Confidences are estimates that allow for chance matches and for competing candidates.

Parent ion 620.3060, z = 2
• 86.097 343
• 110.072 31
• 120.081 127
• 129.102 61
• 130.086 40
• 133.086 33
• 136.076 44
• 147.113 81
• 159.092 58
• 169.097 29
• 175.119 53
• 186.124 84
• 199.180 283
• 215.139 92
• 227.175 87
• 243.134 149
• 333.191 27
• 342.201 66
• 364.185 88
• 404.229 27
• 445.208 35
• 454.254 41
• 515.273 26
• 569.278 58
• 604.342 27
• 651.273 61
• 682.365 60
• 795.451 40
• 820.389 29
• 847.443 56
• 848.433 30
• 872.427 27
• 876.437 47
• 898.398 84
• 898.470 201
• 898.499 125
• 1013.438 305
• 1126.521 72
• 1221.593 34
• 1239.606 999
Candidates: {"LIDPLMDC(cam)LK with a sodium ion in place of a proton (+21.982 Da); the site is not settled": "strong, 90%"}
Precursor neutral mass: 1238.597 Da
Annotation: 147.113 (y1), 898.398 (y7), 1013.438 (y8), 1126.521 (y9), 227.175 (b2), 342.201 (b3), 820.389 (b7), 129.102 (y1-H2O), 130.086 (y1-NH3), 199.180 (a2), 1239.606 (prec), 86.097 (imm(L/I))

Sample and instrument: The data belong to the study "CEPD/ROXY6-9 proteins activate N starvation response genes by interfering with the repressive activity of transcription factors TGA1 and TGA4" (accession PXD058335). The sample material stems from Arabidopsis thaliana. Experimental condition: strain: Col-0; material: root; treatment: biotin 150 µM, 1 h; extract: streptavidin pull-down of biotinylated proteins. Cleavage enzyme: trypsin. The instrument was Q Exactive HF. Peaks come from MaxQuant's processed lists, in which most multiply charged fragments are given as 1+.